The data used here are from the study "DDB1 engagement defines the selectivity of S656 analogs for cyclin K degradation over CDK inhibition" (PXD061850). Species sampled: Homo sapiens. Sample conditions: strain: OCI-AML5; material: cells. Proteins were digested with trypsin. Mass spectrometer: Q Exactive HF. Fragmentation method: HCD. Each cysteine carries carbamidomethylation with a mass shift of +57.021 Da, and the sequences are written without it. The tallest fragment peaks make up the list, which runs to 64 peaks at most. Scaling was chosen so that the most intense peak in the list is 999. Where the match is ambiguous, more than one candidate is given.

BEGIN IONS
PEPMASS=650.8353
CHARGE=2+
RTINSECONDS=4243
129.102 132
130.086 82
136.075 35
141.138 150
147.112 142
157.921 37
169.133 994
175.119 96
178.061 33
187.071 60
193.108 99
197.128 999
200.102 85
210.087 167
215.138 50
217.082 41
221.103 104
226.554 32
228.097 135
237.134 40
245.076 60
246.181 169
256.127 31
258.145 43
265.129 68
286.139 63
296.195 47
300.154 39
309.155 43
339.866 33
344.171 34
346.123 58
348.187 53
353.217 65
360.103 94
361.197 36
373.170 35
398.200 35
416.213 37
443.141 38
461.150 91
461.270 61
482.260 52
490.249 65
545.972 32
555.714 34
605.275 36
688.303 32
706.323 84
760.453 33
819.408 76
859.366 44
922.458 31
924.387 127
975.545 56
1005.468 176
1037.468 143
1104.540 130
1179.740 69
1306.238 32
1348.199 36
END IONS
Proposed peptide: (+26)-VAVGELTDEDVK
Estimated probability: 0.85
Not ruled out: another sequence or form, 0.15
Modified residues: an acetaldehyde adduct on the N-terminus | Calculated mass: 1299.6558 Da | Share of listed intensity explained: 65% | Backbone bonds with an ion: 9 of 11 | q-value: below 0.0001 | Protein: DNA replication licensing factor MCM2 (MCM2, P49736) | Protein positions: 451-462 | Residues the ladder does not order: V1-A2, E9-D10
Assigned peaks: y1 (147.112) | y2 (246.181) | y4 (490.249) | y5 (605.275) | y6 (706.323) | y7 (819.408) | y9 (1005.468) | y10 (1104.540) | b2 (197.128) | b3 (296.195) | b4 (353.217) | b5 (482.260) | y1-H2O (129.102) | y1-NH3 (130.086) | b10-H2O (1037.468) | a2 (169.133) | internal GE (187.071) | internal LT (215.138) | internal TD (217.082) | internal DE (245.076) | internal VGE (286.139) | internal GEL (300.154) | internal TDE (346.123) | internal DED (360.103) | internal TDED (461.150)